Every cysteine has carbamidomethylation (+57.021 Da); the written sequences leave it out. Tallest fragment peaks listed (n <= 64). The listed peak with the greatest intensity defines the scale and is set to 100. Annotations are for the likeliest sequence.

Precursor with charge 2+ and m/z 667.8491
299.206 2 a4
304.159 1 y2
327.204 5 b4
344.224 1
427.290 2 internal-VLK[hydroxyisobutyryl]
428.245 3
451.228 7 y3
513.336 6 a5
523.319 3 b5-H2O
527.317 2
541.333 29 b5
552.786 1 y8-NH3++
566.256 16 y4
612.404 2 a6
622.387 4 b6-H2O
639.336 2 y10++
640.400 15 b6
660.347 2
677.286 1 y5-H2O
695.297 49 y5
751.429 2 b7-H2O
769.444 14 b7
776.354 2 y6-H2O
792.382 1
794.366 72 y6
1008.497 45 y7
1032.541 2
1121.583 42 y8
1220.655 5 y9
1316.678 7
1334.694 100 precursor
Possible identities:
  GGVLK[hydroxyisobutyryl]VEDFER (prob. 0.90)
Modified residues: hydroxyisobutyrylation on K5 | Monoisotopic mass: 1333.6878 Da | Intensity explained: 96% | Bonds covered: 9 of 10 | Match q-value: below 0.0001

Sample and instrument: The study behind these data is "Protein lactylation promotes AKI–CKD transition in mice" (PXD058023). Species: Mus musculus. The sample: material: kidney. Digestion: trypsin. Spectra from timsTOF Pro. Multiply charged fragments may be listed at their singly charged m/z, since the data were charge-deconvoluted.